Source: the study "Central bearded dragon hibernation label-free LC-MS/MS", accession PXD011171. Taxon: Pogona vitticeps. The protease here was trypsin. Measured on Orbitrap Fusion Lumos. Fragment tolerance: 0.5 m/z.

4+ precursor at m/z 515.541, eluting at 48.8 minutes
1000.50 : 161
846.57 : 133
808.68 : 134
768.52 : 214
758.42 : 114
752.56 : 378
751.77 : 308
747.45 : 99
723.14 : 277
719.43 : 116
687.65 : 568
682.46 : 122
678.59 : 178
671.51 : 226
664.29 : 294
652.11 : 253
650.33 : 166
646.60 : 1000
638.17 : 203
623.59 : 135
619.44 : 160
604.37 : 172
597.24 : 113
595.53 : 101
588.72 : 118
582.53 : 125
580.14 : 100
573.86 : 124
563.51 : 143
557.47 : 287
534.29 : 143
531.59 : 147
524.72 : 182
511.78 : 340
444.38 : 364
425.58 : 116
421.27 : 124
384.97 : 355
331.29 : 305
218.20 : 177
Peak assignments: {"y2": 218.20, "y3": 331.29, "y4": 444.38, "y5": 557.47, "y6": 671.51, "y7": 768.52, "y7++": 384.97, "b3": 421.27, "b4": 534.29, "b9++": 524.72, "b11++": 646.60, "b13++": 751.77, "b14++": 808.68}
Leading candidate: YKELGEKLSQDPNIIIAK [99%]
Mods: none
Calculated mass: 2058.1361 Da
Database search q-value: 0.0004
Organism: Pogona vitticeps
Observed mass: 2058.135 Da